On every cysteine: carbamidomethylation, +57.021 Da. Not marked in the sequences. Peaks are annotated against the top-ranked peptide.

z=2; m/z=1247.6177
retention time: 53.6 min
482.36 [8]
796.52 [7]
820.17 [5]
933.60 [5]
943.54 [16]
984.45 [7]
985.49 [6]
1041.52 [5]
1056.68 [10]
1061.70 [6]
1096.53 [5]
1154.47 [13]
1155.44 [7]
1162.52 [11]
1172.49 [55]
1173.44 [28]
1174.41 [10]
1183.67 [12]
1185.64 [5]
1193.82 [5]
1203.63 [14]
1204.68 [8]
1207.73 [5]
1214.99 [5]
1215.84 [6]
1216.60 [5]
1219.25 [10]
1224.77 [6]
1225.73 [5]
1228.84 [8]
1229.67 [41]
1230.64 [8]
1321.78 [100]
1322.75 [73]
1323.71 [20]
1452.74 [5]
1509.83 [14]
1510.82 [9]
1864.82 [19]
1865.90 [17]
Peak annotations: 482.36 = y4+ | 796.52 = y7+ | 943.54 = y8+ | 1056.68 = y9+ | 1224.77 = y11+ | 1321.78 = y12+ | 1452.74 = y13+ | 1509.83 = y14+ | 820.17 = y15++ | 1864.82 = y17+ | 1061.70 = y19++ | 984.45 = b8+ | 1041.52 = b9+ | 1172.49 = b10+ | 1207.73 = y11-NH3+ | 1154.47 = b10-H2O+ | 1173.44 = b10+ isotope | 1225.73 = y11+ isotope | 1322.75 = y12+ isotope | 1510.82 = y14+ isotope | 1865.90 = y17+ isotope
Peptide call: IEEEQPEEGMPPAIFNSLPLPR with an M+1 precursor - 90%
PTMs: none
Monoisotopic mass: 2492.2257 Da
Intensity explained: 68%
Bonds covered: 11 of 21
Measured neutral mass: 2493.221 Da (M+1 peak)
Order taken from the database: I1-E3, E4-Q5, P6-E7, P12-A13, N16-L18, P19-R22

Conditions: Conditions of this sample: run type: standard; material: synthetic tryptic peptide pool. Instrument and fragmentation method: Orbitrap Fusion ETD, CID. The fragment scans are low resolution (about ±0.5 m/z). These are synthetic peptides, not a digest.